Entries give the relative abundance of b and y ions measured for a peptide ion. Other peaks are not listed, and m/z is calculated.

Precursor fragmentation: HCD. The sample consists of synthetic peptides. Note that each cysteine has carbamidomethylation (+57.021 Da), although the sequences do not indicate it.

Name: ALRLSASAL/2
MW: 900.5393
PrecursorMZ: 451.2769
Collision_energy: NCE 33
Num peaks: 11
132.10 100 y1
185.13 4 b2
203.14 35 y2
290.17 2 y3
350.21 4 b7(2+)
454.31 3 b4
541.35 15 b5
612.38 31 b6
699.41 100 b7
717.43 7 y7
770.45 94 b8

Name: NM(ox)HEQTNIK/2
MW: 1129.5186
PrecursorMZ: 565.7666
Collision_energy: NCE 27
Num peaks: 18
147.11 35 y1
260.20 13 y2
262.09 39 b2
374.24 7 y3
399.14 11 b3
435.23 100 y7(2+)
436.17 10 b7(2+)
475.29 13 y4
492.71 6 b8(2+)
508.75 32 y8(2+)
528.19 11 b4
603.35 20 y5
656.25 8 b5
732.39 36 y6
757.29 4 b6
869.45 70 y7
871.34 18 b7
984.42 15 b8

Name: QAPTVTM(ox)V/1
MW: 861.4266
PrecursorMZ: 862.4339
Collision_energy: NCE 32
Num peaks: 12
200.10 16 b2
265.12 37 y2
297.16 10 b3
366.17 70 y3
398.20 7 b4
465.24 10 y4
497.27 12 b5
566.29 2 y5
598.32 6 b6
663.34 100 y6
734.38 5 y7
745.35 6 b7

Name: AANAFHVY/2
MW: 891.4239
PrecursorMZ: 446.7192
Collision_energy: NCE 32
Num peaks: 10
143.08 52 b2
182.08 100 y1
257.12 15 b3
281.15 7 y2
328.16 3 b4
418.21 51 y3
565.28 20 y4
636.31 16 y5
750.36 24 y6
821.39 7 y7

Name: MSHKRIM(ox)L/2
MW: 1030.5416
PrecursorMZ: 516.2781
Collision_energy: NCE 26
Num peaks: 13
219.08 5 b2
279.14 5 y2
356.14 15 b3
377.21 2 b6(2+)
392.22 4 y3
407.24 100 y6(2+)
450.76 41 y7(2+)
548.32 19 y4
640.33 5 b5
676.42 35 y5
753.42 6 b6
813.48 11 y6
900.51 11 y7

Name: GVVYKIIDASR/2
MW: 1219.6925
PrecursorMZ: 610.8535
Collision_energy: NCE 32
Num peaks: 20
157.10 23 b2
175.12 10 y1
256.17 59 b3
262.15 3 y2
333.19 41 y3
401.74 23 y7(2+)
419.23 7 b4
448.22 17 y4
483.27 26 y8(2+)
532.81 19 y9(2+)
547.32 3 b5
561.30 57 y5
582.34 3 y10(2+)
660.41 12 b6
674.38 100 y6
773.49 2 b7
802.48 58 y7
888.52 4 b8
965.54 47 y8
1064.61 12 y9

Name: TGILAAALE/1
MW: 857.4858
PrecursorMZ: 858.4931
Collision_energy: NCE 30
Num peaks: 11
148.06 8 y1
261.14 6 y2
272.16 5 b3
332.18 3 y3
385.24 6 b4
403.22 6 y4
456.28 21 b5
474.26 8 y5
527.32 50 b6
598.36 100 b7
711.44 58 b8

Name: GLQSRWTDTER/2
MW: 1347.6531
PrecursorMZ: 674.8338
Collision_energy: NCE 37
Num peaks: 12
171.11 13 b2
175.12 62 y1
299.17 8 b3
405.21 100 y3
520.24 5 y4
542.30 12 b5
621.28 14 y5
807.36 32 y6
829.43 3 b7
944.46 91 b8
1045.51 4 b9
1174.55 17 b10

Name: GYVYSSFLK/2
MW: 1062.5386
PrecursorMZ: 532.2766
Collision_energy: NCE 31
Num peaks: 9
147.11 10 y1
221.09 54 b2
260.20 10 y2
320.16 11 b3
407.27 3 y3
494.30 5 y4
581.33 44 y5
744.39 100 y6
843.46 69 y7

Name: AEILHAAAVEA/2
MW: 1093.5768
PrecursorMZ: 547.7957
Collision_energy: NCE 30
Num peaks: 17
201.09 100 b2
219.10 15 y2
314.17 3 b3
318.17 3 y3
353.70 3 b7(2+)
389.22 10 b8(2+)
427.26 1 b4
438.75 3 b9(2+)
503.27 1 b10(2+)
564.31 12 b5
635.35 19 b6
706.39 29 b7
777.43 97 b8
781.42 1 y8
876.49 57 b9
894.50 2 y9
1005.54 9 b10

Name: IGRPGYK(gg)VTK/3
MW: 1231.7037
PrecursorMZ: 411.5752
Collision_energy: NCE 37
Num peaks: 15
147.11 63 y1
171.11 2 b2
248.16 100 y2
327.21 17 b3
347.23 22 y3
453.76 15 y7(2+)
481.29 13 b5
531.81 69 y8(2+)
560.32 65 y9(2+)
589.37 15 y4
644.35 16 b6
752.43 3 y5
809.45 4 y6
886.49 3 b7
906.50 25 y7

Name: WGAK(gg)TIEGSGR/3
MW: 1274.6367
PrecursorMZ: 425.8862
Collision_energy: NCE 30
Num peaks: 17
160.09 3 y3(2+)
175.12 7 y1
232.14 7 y2
244.11 5 b2
309.66 1 y6(2+)
315.15 4 b3
319.17 12 y3
376.19 79 y4
481.26 2 y8(2+)
505.24 100 y5
516.78 1 y9(2+)
545.29 1 y10(2+)
557.28 2 b4
618.32 13 y6
658.33 10 b5
719.37 11 y7
771.41 3 b6

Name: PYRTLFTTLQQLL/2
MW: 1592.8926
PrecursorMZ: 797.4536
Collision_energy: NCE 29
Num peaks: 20
132.10 39 y1
245.19 48 y2
261.12 6 b2
373.24 16 y3
417.22 15 b3
440.24 8 b7(2+)
490.76 39 b8(2+)
518.27 8 b4
547.31 18 b9(2+)
611.33 85 b10(2+)
631.36 27 b5
675.36 95 b11(2+)
715.43 6 y6
731.91 40 b12(2+)
778.42 47 b6
879.47 37 b7
980.52 48 b8
1093.60 81 b9
1221.66 100 b10
1349.72 37 b11

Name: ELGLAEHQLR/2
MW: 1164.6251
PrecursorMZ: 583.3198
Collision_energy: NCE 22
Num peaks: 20
175.12 12 y1
243.13 16 b2
288.20 8 y2
300.16 26 b3
377.20 11 y6(2+)
413.24 13 b4
416.26 15 y3
433.75 14 y7(2+)
462.26 100 y8(2+)
484.28 8 b5
518.80 29 y9(2+)
553.32 39 y4
613.32 6 b6
682.36 47 y5
750.38 8 b7
753.40 84 y6
866.48 5 y7
878.44 6 b8
923.51 49 y8
991.52 8 b9